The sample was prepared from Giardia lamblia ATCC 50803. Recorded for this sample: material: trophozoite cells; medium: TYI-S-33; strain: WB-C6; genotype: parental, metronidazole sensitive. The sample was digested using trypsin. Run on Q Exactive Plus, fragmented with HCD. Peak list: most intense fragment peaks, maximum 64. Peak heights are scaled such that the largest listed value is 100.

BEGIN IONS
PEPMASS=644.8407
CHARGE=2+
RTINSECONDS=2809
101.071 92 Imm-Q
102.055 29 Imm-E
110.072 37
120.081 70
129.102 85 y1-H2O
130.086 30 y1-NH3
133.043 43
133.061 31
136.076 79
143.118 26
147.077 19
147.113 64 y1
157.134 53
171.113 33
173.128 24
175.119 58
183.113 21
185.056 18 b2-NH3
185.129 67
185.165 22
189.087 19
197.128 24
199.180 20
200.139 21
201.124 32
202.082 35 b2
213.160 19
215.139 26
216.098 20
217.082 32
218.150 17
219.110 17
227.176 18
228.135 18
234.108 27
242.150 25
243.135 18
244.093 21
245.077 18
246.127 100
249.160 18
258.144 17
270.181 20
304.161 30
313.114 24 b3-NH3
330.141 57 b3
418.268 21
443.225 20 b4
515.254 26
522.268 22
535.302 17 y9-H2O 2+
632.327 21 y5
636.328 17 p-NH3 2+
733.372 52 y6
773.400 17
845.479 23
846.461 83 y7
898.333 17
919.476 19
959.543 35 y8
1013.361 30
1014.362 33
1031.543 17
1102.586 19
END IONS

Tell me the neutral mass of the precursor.
That works out to 1287.667 Da: (m/z − 1.00728) × 2.

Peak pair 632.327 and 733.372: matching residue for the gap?
Taking the difference yields 101.045, in agreement with threonine (T), residue mass 101.048.

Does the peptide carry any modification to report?
No, none.

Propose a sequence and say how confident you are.
  SNQLLTDQEIK (confident)

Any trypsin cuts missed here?
There are none.

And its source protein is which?
Uncharacterized protein (GL50803_0016307, A0A644FAQ9, Giardia intestinalis), residues 636 to 646.